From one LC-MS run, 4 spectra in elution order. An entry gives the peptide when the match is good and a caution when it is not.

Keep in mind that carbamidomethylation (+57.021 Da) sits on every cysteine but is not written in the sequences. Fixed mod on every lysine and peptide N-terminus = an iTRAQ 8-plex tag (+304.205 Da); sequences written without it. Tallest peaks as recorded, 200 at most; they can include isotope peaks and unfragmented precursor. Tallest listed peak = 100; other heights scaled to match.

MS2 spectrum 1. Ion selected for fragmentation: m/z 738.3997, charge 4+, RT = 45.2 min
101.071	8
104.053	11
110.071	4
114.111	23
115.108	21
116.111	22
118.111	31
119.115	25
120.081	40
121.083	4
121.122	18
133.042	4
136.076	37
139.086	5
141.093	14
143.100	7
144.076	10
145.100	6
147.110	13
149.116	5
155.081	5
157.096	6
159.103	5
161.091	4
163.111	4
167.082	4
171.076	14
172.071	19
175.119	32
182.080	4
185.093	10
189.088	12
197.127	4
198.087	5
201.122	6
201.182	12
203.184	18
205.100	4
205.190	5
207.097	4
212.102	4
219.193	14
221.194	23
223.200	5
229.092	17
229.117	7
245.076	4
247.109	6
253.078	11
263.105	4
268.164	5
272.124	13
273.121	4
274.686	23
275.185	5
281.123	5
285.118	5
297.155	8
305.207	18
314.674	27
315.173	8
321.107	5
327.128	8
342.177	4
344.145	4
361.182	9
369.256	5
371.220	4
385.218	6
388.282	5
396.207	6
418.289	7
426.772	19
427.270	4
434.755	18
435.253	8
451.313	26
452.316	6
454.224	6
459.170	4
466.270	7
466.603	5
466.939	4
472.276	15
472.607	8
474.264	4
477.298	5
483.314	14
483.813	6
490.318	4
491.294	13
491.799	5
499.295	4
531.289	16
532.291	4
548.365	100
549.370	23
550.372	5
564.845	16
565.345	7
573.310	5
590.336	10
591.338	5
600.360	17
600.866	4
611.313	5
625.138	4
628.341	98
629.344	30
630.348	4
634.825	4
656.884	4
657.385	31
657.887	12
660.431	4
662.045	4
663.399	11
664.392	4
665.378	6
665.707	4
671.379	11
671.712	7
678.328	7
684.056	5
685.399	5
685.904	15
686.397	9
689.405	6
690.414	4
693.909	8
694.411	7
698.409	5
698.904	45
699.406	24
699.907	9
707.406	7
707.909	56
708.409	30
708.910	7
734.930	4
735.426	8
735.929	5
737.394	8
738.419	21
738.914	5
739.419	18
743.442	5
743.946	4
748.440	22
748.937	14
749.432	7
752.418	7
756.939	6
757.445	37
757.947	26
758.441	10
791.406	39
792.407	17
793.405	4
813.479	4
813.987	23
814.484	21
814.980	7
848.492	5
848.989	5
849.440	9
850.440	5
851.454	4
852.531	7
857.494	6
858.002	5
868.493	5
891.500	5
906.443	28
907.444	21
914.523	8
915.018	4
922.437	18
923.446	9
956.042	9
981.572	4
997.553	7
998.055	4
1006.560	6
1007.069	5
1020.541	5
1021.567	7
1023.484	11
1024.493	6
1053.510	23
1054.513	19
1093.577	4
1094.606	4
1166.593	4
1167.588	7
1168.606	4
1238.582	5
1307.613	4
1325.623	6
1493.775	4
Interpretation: KDLFANNVLSGGTTMYPGIADR with an M+2 precursor
Conf.: 0.80
Could also be: KDLFAN[+0.9840]NVLSGGTTMYPGIADR with an M+1 precursor, probability 0.10; KDLFANN[+0.9840]VLSGGTTMYPGIADR with an M+1 precursor, probability 0.10
The 1 Da shift has two readings: isotope or deamidation.
Fragment assignments, assuming the first: [(175.119, "y1"), (361.182, "y3"), (474.264, "y4"), (531.289, "y5"), (628.341, "y6"), (314.674, "y6²⁺"), (791.406, "y7"), (396.207, "y7²⁺"), (922.437, "y8"), (1023.484, "y9"), (1238.582, "y12"), (1325.623, "y13"), (369.256, "b1²⁺"), (852.531, "b2"), (426.772, "b2²⁺"), (483.314, "b3²⁺"), (273.121, "y2-NH3"), (611.313, "y6-NH3"), (1307.613, "y13-H2O"), (268.164, "internal-PGI"), (104.053, "immonium M"), (136.076, "immonium Y"), (114.111, "tag reporter"), (115.108, "tag reporter"), (116.111, "tag reporter"), (118.111, "tag reporter"), (119.115, "tag reporter"), (121.122, "tag reporter"), (315.173, "y6²⁺ 13C"), (427.270, "b2²⁺ 13C"), (483.813, "b3²⁺ 13C"), (532.291, "y5 13C"), (629.344, "y6 13C"), (630.348, "y6 13C2"), (792.407, "y7 13C"), (793.405, "y7 13C2"), (923.446, "y8 13C"), (1024.493, "y9 13C")]

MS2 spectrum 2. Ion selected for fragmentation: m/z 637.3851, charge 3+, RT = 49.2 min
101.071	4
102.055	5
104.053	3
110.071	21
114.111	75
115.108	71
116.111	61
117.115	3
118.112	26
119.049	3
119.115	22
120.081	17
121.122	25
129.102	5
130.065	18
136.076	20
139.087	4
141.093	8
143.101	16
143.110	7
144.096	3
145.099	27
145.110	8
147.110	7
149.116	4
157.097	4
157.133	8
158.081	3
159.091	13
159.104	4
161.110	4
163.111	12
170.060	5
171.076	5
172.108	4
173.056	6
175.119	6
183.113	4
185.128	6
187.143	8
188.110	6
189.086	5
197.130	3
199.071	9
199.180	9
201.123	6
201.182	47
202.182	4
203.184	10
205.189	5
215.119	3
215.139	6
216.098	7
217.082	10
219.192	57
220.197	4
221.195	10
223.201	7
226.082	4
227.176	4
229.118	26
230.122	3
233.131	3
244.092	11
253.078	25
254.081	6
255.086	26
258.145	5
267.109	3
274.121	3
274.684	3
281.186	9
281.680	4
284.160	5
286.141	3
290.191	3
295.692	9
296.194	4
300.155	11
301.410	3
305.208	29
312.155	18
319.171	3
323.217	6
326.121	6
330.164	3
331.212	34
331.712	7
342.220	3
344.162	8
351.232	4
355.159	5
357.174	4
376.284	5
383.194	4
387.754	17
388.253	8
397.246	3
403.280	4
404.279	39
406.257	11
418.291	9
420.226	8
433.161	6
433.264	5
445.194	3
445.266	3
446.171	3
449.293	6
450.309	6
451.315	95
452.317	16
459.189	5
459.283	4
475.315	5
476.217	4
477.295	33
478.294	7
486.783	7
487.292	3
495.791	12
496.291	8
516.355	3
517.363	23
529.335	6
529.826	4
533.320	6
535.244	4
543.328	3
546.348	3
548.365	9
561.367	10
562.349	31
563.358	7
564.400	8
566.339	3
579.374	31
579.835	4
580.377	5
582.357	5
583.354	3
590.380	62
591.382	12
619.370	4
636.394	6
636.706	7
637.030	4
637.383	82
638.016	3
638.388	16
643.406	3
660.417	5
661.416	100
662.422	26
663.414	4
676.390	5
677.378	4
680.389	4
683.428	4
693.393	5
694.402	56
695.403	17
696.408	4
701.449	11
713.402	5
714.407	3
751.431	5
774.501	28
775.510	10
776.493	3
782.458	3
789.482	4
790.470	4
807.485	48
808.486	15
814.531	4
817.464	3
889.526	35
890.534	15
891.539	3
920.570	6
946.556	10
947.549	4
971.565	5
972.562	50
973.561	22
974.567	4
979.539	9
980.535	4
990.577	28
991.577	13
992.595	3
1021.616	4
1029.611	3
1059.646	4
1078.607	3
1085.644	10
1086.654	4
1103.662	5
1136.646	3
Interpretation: TAIAIDTIIN[+0.9840]QK
Conf.: 0.99
Fragment assignments: [(451.315, "y1"), (579.374, "y2"), (290.191, "y2²⁺"), (694.402, "y3"), (807.485, "y4"), (920.570, "y5"), (1021.616, "y6"), (1136.646, "y7"), (406.257, "b1"), (477.295, "b2"), (590.380, "b3"), (661.416, "b4"), (774.501, "b5"), (889.526, "b6"), (990.577, "b7"), (1103.662, "b8"), (561.367, "y2-H2O"), (562.349, "y2-NH3"), (281.680, "y2-NH3²⁺"), (676.390, "y3-H2O"), (677.378, "y3-NH3"), (459.283, "b2-H2O"), (643.406, "b4-H2O"), (972.562, "b7-H2O"), (1085.644, "b8-H2O"), (637.383, "precursor³⁺"), (157.133, "internal-AI-CO"), (185.128, "internal-AI"), (187.143, "internal-TI-CO"), (189.086, "internal-DT-CO"), (199.071, "internal-DT-H2O"), (199.180, "internal-II-CO"), (201.123, "internal-ID-CO"), (215.139, "internal-TI"), (216.098, "internal-N[+0.9840]Q-CO"), (217.082, "internal-DT"), (227.176, "internal-II"), (229.118, "internal-ID"), (244.092, "internal-N[+0.9840]Q"), (300.155, "internal-AID"), (312.155, "internal-IDT-H2O"), (330.164, "internal-IDT"), (357.174, "internal-IN[+0.9840]Q"), (101.071, "immonium Q"), (114.111, "tag reporter"), (115.108, "tag reporter"), (116.111, "tag reporter"), (117.115, "tag reporter"), (118.112, "tag reporter"), (119.115, "tag reporter"), (121.122, "tag reporter"), (230.122, "internal-ID 13C"), (452.317, "y1 13C"), (478.294, "b2 13C"), (563.358, "y2-NH3 13C"), (580.377, "y2 13C"), (591.382, "b3 13C"), (662.422, "b4 13C"), (695.403, "y3 13C"), (696.408, "y3 13C2"), (775.510, "b5 13C"), (808.486, "y4 13C"), (890.534, "b6 13C"), (891.539, "b6 13C2"), (973.561, "b7-H2O 13C"), (974.567, "b7-H2O 13C2"), (991.577, "b7 13C"), (1086.654, "b8-H2O 13C")]

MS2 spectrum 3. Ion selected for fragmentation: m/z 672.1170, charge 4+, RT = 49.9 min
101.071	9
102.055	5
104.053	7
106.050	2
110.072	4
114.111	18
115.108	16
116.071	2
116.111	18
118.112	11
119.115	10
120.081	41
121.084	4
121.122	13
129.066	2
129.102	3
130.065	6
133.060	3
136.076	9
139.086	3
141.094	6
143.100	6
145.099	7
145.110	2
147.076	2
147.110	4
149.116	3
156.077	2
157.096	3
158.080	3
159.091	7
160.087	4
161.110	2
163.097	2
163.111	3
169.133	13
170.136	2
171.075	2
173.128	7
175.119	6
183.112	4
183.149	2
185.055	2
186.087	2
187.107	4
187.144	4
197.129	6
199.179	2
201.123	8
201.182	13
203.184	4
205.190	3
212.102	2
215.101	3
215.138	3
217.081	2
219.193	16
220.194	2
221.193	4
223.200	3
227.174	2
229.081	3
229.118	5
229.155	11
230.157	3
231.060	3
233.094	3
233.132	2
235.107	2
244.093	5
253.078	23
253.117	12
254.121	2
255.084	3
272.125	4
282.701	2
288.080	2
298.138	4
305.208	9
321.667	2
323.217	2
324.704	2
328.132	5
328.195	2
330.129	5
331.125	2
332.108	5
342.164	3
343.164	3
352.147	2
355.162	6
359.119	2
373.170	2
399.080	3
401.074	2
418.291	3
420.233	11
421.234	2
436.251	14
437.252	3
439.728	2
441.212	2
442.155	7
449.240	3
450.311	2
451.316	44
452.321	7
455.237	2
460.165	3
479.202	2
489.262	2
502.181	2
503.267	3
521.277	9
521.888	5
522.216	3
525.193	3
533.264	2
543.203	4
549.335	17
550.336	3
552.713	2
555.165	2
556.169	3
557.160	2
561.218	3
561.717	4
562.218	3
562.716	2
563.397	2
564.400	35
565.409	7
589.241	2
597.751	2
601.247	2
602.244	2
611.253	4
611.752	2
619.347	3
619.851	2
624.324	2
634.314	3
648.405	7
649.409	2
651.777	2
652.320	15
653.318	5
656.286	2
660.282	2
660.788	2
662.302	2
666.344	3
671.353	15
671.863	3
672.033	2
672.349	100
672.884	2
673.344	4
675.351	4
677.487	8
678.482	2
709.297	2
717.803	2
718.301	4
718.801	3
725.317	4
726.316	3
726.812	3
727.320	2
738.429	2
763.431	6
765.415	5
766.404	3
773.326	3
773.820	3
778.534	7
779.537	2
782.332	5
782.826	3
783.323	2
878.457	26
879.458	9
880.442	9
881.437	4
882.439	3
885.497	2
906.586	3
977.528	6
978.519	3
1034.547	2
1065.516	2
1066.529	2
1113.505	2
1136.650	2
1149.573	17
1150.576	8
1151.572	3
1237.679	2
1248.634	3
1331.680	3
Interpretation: MIVDDVGDVTVTN[+0.9840]DGATILK
Conf.: 0.75
Could also be: MIVDDVGDVTVTNDGATILK with an M+1 precursor, probability 0.15
The 1 Da shift has two readings: isotope or deamidation.
Fragment assignments, assuming the first: [(451.316, "y1"), (564.400, "y2"), (282.701, "y2²⁺"), (677.487, "y3"), (778.534, "y4"), (906.586, "y6"), (1136.650, "y8"), (1237.679, "y9"), (619.347, "y9²⁺"), (436.251, "b1"), (549.335, "b2"), (648.405, "b3"), (763.431, "b4"), (878.457, "b5"), (977.528, "b6"), (1034.547, "b7"), (1149.573, "b8"), (1248.634, "b9"), (1331.680, "b10-H2O"), (244.093, "internal-DGA"), (272.125, "internal-DVG"), (288.080, "internal-N[+0.9840]DG"), (330.129, "internal-VDD"), (332.108, "internal-TN[+0.9840]D"), (359.119, "internal-N[+0.9840]DGA"), (373.170, "internal-GDVT"), (104.053, "immonium M"), (114.111, "tag reporter"), (115.108, "tag reporter"), (116.111, "tag reporter"), (118.112, "tag reporter"), (119.115, "tag reporter"), (121.122, "tag reporter"), (437.252, "b1 13C"), (452.321, "y1 13C"), (550.336, "b2 13C"), (565.409, "y2 13C"), (619.851, "y9²⁺ 13C"), (649.409, "b3 13C"), (779.537, "y4 13C"), (879.458, "b5 13C"), (1150.576, "b8 13C"), (1151.572, "b8 13C2")]

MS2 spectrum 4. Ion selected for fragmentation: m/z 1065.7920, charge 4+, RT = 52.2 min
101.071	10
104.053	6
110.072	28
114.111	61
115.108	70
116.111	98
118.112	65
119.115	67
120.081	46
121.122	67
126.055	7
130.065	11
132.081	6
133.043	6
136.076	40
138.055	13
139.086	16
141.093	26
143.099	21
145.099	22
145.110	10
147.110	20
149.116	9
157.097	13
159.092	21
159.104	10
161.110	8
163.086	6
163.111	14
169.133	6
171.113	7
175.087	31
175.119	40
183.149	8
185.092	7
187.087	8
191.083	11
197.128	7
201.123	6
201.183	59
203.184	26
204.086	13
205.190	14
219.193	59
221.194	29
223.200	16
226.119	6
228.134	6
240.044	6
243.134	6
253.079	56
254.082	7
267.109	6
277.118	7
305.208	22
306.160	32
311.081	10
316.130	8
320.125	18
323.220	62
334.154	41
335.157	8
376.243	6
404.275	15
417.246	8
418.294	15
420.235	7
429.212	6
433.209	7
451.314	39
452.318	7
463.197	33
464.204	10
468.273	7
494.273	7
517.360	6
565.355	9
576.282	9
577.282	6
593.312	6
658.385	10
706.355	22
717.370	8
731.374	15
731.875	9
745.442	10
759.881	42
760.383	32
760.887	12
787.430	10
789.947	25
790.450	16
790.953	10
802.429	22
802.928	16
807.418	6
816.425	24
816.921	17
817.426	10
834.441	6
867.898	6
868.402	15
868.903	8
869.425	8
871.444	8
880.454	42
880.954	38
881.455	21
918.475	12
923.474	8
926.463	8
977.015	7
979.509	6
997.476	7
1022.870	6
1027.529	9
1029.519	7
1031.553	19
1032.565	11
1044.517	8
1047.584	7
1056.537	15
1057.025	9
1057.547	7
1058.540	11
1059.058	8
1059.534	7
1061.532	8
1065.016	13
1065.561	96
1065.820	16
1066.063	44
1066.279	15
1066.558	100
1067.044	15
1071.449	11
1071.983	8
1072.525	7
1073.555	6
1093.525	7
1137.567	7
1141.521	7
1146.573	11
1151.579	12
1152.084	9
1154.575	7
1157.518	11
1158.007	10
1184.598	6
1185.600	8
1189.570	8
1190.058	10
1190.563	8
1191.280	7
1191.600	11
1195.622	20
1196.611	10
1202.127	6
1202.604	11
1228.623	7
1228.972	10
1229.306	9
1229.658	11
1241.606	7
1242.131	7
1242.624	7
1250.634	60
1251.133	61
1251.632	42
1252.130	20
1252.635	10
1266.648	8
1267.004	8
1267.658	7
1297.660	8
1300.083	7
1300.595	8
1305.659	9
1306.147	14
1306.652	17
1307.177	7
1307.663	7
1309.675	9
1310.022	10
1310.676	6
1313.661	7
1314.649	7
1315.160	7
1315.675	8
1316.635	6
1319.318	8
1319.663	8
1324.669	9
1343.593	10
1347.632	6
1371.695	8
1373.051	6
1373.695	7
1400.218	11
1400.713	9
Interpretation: FWEIISDEHGIQPTGEYTGTDKDLMELQLER with an M+1 precursor
Conf.: 0.99
Fragment assignments: [(175.119, "y1"), (417.246, "y3"), (658.385, "y5"), (787.430, "y6"), (918.475, "y7"), (1031.553, "y8"), (1146.573, "y9"), (789.947, "y10²⁺"), (977.015, "y14²⁺"), (1058.540, "y15²⁺"), (1151.579, "y17²⁺"), (1250.634, "y19²⁺"), (1314.649, "y20²⁺"), (1195.622, "b7"), (1324.669, "b8"), (731.374, "b9²⁺"), (759.881, "b10²⁺"), (816.425, "b11²⁺"), (880.454, "b12²⁺"), (979.509, "b14²⁺"), (1072.525, "b16²⁺"), (1319.318, "b29³⁺"), (1241.606, "y19-H2O²⁺"), (1242.131, "y19-NH3²⁺"), (1305.659, "y20-H2O²⁺"), (807.418, "b11-H2O²⁺"), (871.444, "b12-H2O²⁺"), (429.212, "internal-WEI"), (101.071, "immonium Q"), (104.053, "immonium M"), (110.072, "immonium H"), (136.076, "immonium Y"), (159.092, "immonium W"), (114.111, "tag reporter"), (115.108, "tag reporter"), (116.111, "tag reporter"), (118.112, "tag reporter"), (119.115, "tag reporter"), (121.122, "tag reporter"), (731.875, "b9²⁺ 13C"), (760.383, "b10²⁺ 13C"), (760.887, "b10²⁺ 13C2"), (790.450, "y10²⁺ 13C"), (790.953, "y10²⁺ 13C2"), (816.921, "b11²⁺ 13C"), (817.426, "b11²⁺ 13C2"), (880.954, "b12²⁺ 13C"), (881.455, "b12²⁺ 13C2"), (1032.565, "y8 13C"), (1152.084, "y17²⁺ 13C"), (1242.624, "y19-NH3²⁺ 13C"), (1251.133, "y19²⁺ 13C"), (1251.632, "y19²⁺ 13C2"), (1252.130, "y19²⁺ 13C3"), (1315.160, "y20²⁺ 13C"), (1319.663, "b29³⁺ 13C")]

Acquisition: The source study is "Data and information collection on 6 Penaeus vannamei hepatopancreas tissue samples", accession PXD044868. Sample: Penaeus vannamei. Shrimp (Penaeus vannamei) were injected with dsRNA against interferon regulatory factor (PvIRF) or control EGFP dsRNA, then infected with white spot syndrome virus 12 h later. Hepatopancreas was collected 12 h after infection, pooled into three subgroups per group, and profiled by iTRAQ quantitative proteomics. Sample details: material: hepatopancreas; treatment: white spot syndrome virus infection; time: 12 h post infection. Peptides were produced with trypsin as the protease. The peptides were measured on Q Exactive HF.